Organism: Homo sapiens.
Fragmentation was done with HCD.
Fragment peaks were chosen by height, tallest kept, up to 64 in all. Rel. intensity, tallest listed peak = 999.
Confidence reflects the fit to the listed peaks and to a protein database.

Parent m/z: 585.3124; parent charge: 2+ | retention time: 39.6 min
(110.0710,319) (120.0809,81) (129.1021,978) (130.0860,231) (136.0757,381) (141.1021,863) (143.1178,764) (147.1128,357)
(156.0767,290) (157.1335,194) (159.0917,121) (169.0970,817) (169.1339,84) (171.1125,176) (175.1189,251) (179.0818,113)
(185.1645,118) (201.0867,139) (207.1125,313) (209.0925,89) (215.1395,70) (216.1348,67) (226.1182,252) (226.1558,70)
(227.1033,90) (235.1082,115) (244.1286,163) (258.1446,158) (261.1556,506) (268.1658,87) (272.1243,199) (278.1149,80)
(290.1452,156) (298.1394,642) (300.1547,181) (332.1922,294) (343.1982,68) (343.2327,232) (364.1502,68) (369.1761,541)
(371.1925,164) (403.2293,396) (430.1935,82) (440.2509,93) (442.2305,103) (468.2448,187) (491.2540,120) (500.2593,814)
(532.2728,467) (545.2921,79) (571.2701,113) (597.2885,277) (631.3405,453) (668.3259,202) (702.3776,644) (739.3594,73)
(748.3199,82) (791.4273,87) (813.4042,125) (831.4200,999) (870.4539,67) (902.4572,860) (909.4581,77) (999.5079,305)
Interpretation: GLPAEAVEAANK
Estimated confidence: secure, 99%
Not ruled out: n/a
Chemical formula: C50H84N14O18
Precursor mass error: +1.2 ppm
Cleavages seen: 10 of 11
Precursor neutral mass: 1168.610 Da
Order not shown by the fragments: G1-L2
Explained peaks: 147.1128 -> y1+, 261.1556 -> y2+, 332.1922 -> y3+, 403.2293 -> y4+, 532.2728 -> y5+, 631.3405 -> y6+, 702.3776 -> y7+, 831.4200 -> y8+, 902.4572 -> y9+, 999.5079 -> y10+, 500.2593 -> y10++, 171.1125 -> b2+, 268.1658 -> b3+, 468.2448 -> b5+, 129.1021 -> y1-H2O+, 130.0860 -> y1-NH3+, 244.1286 -> y2-NH3+, 813.4042 -> y8-H2O+, 491.2540 -> y10-H2O++, 143.1178 -> a2+, 440.2509 -> a5+, 141.1021 -> internal PA-CO, 169.0970 -> internal PA, 201.0867 -> internal AE, 272.1243 -> internal AEA, 298.1394 -> internal PAE, 300.1547 -> internal EAV, 369.1761 -> internal PAEA, 371.1925 -> internal AEAV, 597.2885 -> internal PAEAVE